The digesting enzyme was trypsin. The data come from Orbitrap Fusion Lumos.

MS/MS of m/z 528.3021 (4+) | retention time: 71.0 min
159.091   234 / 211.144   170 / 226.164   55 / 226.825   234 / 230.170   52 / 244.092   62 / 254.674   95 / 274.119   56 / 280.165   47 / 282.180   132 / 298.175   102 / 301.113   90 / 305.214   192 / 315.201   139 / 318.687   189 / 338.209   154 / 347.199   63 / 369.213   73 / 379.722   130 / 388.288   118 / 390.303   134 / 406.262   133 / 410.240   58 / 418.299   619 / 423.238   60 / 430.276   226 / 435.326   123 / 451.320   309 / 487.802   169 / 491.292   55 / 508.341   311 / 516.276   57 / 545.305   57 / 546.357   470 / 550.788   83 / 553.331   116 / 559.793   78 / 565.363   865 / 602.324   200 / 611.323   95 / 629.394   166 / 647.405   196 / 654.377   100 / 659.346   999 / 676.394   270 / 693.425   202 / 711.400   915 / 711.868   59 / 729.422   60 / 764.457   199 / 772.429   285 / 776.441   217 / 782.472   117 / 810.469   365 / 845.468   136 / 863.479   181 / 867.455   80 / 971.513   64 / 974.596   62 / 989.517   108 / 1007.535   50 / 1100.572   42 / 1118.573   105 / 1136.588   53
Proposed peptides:
1) (+304.21)-IQTESWSPLAQGGK(+304.21), very strong
Modifications: a TMTpro tag on the N-terminus and a TMTpro tag on K14
Monoisotopic mass: 2109.1715 Da
Mass error: +3.7 ppm
Share of listed intensity explained: 51%
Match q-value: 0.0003
What each peak is: {"y3": 565.363, "b1": 418.299, "b2": 546.357, "y2": 508.341, "y1": 451.320, "y4-NH3": 676.394, "Imm-W": 159.091, "b4": 776.441, "y4": 693.425, "y5": 764.457, "b3": 647.405, "intact tag": 305.214, "b5": 863.479, "internal-PL": 211.144, "y7^2": 487.802, "b3-H2O": 629.394, "b5-H2O": 845.468, "a1": 390.303, "internal-PLA": 282.180, "b7-H2O": 1118.573, "internal-SPL": 298.175, "y2^2": 254.674, "internal-SPLA": 369.213, "y7": 974.596, "internal-PLAQ": 410.240, "internal-SW": 274.119, "y1^2": 226.164, "b7": 1136.588, "internal-SPL-H2O": 280.165}